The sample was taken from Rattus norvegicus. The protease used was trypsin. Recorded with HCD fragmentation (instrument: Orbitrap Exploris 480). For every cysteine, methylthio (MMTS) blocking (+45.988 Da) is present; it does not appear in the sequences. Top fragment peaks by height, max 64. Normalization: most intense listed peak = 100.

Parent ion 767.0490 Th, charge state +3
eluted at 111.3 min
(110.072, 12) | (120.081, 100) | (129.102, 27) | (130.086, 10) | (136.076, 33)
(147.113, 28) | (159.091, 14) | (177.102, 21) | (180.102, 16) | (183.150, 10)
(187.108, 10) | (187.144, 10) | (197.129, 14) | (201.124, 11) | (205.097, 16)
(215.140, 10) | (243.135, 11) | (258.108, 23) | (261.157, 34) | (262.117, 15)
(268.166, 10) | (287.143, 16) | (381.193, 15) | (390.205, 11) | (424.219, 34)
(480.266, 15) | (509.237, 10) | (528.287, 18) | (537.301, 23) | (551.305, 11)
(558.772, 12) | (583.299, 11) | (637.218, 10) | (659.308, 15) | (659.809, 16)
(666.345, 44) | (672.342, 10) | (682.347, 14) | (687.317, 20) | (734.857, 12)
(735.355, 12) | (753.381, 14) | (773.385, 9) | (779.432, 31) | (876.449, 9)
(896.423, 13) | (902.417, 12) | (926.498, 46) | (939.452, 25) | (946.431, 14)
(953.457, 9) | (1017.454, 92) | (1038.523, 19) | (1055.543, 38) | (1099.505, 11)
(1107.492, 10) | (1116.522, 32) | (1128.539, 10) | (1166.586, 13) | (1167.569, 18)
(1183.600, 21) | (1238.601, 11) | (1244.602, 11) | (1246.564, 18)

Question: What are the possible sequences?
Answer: APVIM(ox)GSTEDVQEFLEIYNK (0.98)

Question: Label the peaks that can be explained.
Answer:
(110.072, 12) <unknown> | (120.081, 100) <imm. F> | (129.102, 27) <y1-H2O> | (130.086, 10) <y1-NH3> | (136.076, 33) <imm. Y>
(147.113, 28) <y1> | (159.091, 14) <unknown> | (177.102, 21) <unknown> | (180.102, 16) <unknown> | (183.150, 10) <unknown>
(187.108, 10) <unknown> | (187.144, 10) <unknown> | (197.129, 14) <PV internal> | (201.124, 11) <unknown> | (205.097, 16) <unknown>
(215.140, 10) <LE-CO internal> | (243.135, 11) <LE internal> | (258.108, 23) <QE internal> | (261.157, 34) <y2> | (262.117, 15) <unknown>
(268.166, 10) <b3> | (287.143, 16) <unknown> | (381.193, 15) <unknown> | (390.205, 11) <EFL internal> | (424.219, 34) <y3>
(480.266, 15) <unknown> | (509.237, 10) <unknown> | (528.287, 18) <b5> | (537.301, 23) <y4> | (551.305, 11) <unknown>
(558.772, 12) <unknown> | (583.299, 11) <y9-H2O^2> | (637.218, 10) <unknown> | (659.308, 15) <unknown> | (659.809, 16) <unknown>
(666.345, 44) <y5> | (672.342, 10) <b7> | (682.347, 14) <unknown> | (687.317, 20) <unknown> | (734.857, 12) <unknown>
(735.355, 12) <unknown> | (753.381, 14) <unknown> | (773.385, 9) <b8> | (779.432, 31) <y6> | (876.449, 9) <unknown>
(896.423, 13) <unknown> | (902.417, 12) <b9> | (926.498, 46) <y7> | (939.452, 25) <unknown> | (946.431, 14) <unknown>
(953.457, 9) <b10-CH4SO> | (1017.454, 92) <b10> | (1038.523, 19) <y8-NH3> | (1055.543, 38) <y8> | (1099.505, 11) <unknown>
(1107.492, 10) <unknown> | (1116.522, 32) <b11> | (1128.539, 10) <unknown> | (1166.586, 13) <y9-NH3> | (1167.569, 18) <unknown>
(1183.600, 21) <y9> | (1238.601, 11) <unknown> | (1244.602, 11) <unknown> | (1246.564, 18) <unknown>

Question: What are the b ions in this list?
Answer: b3, b5, b7, b8, b9, b10 and b11.